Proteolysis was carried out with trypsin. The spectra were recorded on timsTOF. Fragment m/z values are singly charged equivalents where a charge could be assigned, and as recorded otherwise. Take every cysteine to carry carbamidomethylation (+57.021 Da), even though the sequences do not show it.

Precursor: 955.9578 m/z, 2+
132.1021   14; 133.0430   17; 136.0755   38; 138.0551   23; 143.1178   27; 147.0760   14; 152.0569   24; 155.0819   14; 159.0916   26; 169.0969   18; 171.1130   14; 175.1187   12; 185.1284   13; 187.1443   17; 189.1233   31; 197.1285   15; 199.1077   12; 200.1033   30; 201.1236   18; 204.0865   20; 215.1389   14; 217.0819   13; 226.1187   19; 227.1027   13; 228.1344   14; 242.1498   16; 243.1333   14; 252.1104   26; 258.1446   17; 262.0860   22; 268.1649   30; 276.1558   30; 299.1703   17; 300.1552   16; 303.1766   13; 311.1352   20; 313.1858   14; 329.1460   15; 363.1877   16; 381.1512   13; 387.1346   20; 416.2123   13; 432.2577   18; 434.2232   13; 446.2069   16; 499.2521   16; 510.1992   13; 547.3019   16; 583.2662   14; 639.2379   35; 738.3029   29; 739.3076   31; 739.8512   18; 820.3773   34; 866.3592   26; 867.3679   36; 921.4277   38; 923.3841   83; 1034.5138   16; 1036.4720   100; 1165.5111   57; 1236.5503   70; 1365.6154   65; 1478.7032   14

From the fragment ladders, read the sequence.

The precursor ion (m/z 955.9578, charge 2+) has a neutral mass of 1909.901 Da.

y ladder as read from the C-terminus, with water plus a proton (19.018) as the base:
y1 132.1021: +113.0843 = L/I
y2 189.1233: +57.0212 = G
y3 276.1558: +87.0325 = S
y4 363.1877: +87.0319 = S
y5 434.2232: +71.0355 = A
y6 547.3019: +113.0787 = L/I
Intact peptide (MH+) less the final y ion: 1363.61 = a gap, left open

Here is the b series, read from the N-terminus and starting from a proton (1.007):
b2 252.1104: +251.1031 = tentatively H + N, order unknown
b3 381.1512: +129.0408 = E
b4 510.1992: +129.0480 = E
b5 639.2379: +129.0387 = E
b6 738.3029: +99.0650 = V
b7 866.3592: +128.0563 = Q
b8 923.3841: +57.0249 = G
b9 1036.4720: +113.0879 = L/I
b10 1165.5111: +129.0391 = E
b11 1236.5503: +71.0392 = A

b 1236.5503 plus y 547.3019 differs from the neutral mass plus two protons by 128.06 = Q

So far the sequence reads {251.1031}EEEVQGLEAQLASSGL, with masses in place of the unread parts. Each L may be isoleucine.

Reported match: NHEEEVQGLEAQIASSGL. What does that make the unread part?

NH accounts for the 251.1031 gap (calc. 251.102).
Calculated mass 1909.902 Da; observed 1909.901 Da.

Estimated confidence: near certain
Matched peaks: 132.1021 -> y(1); 171.1130 -> y(2)-H2O; 189.1233 -> y(2); 252.1104 -> b(2); 258.1446 -> y(3)-H2O; 276.1558 -> y(3); 299.1703 -> int. QGL; 300.1552 -> int. GLE; 311.1352 -> int. EAQ-H2O; 313.1858 -> int. AQI; 329.1460 -> int. EAQ; 363.1877 -> y(4); 381.1512 -> b(3); 416.2123 -> y(5)-H2O; 434.2232 -> y(5); 510.1992 -> b(4); 547.3019 -> y(6); 583.2662 -> b(10)++; 639.2379 -> b(5); 738.3029 -> b(6); 866.3592 -> b(7); 923.3841 -> b(8); 1036.4720 -> b(9); 1165.5111 -> b(10); 1236.5503 -> b(11)